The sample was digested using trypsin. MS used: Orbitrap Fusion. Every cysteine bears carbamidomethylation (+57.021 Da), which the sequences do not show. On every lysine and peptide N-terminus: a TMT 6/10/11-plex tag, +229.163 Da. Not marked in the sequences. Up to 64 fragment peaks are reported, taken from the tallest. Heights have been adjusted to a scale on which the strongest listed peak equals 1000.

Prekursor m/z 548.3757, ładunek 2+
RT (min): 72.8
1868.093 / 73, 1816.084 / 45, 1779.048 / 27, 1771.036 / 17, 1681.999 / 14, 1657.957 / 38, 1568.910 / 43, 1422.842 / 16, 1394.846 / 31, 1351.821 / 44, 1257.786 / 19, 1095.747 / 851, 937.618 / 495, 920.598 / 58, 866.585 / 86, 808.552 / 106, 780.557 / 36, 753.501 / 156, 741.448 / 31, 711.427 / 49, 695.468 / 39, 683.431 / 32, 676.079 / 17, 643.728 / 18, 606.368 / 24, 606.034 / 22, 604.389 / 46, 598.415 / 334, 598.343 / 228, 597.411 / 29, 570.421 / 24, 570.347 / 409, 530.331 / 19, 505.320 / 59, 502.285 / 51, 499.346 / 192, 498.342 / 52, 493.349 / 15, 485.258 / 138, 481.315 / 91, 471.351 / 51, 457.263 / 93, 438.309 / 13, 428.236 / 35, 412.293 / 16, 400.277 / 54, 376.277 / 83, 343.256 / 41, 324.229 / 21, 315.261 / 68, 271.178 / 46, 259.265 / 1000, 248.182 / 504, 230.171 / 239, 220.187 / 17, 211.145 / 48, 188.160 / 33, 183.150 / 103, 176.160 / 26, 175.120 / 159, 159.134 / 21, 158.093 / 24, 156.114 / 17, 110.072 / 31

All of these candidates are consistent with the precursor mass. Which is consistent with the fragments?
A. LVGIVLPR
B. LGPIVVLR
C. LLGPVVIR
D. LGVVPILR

Option: D; peptide: LGVVPILR. Matched fragment ions of the b and y series: 5 for A, 5 for B, 4 for C and 10 for D.

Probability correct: 99%
Peak labels: {"158.093": "y1-NH3", "175.120": "y1", "230.171": "whole tag", "271.178": "y2-NH3", "315.261": "a1", "324.229": "int(PIL)", "343.256": "b1", "400.277": "b2", "471.351": "a3", "481.315": "y4-NH3", "498.342": "y4", "499.346": "b3", "570.421": "a4", "597.411": "y5", "598.415": "b4", "695.468": "b5", "753.501": "y7", "780.557": "a6", "808.552": "b6", "1095.747": "parent"}